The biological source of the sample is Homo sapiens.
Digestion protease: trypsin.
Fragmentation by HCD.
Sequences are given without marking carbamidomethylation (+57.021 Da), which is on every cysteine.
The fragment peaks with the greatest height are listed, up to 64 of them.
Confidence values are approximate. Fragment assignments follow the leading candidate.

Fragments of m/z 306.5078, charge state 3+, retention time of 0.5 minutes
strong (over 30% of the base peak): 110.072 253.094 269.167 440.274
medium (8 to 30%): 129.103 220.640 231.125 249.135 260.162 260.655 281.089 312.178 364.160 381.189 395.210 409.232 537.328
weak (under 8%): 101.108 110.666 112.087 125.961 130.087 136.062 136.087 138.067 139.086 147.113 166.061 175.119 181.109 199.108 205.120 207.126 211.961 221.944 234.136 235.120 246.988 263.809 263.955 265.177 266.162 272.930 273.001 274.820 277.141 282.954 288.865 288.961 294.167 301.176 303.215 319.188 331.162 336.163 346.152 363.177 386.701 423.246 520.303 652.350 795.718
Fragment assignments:
147.113 → y1
303.215 → y2
440.274 → y3
220.640 → y3++
537.328 → y4
269.167 → y4++
652.350 → y5
395.210 → y6++
263.809 → y6+++
266.162 → b2
381.189 → b3
129.103 → y1-H2O
130.087 → y1-NH3
423.246 → y3-NH3
520.303 → y4-NH3
260.655 → y4-NH3++
386.701 → y6-NH3++
249.135 → b2-NH3
363.177 → b3-H2O
364.160 → b3-NH3
101.108 → a1
207.126 → internal PH-CO
235.120 → internal PH
253.094 → internal HD
294.167 → internal HR
110.072 → imm(H)
112.087 → imm(R-NH3)
Best hit: KHDPHRK
Confidence in the match: 0.99
Alternatives: -
Calculated mass: 916.4991 Da
Intensity explained: 74%
Bond coverage: 6 of 6
Order taken from the database: none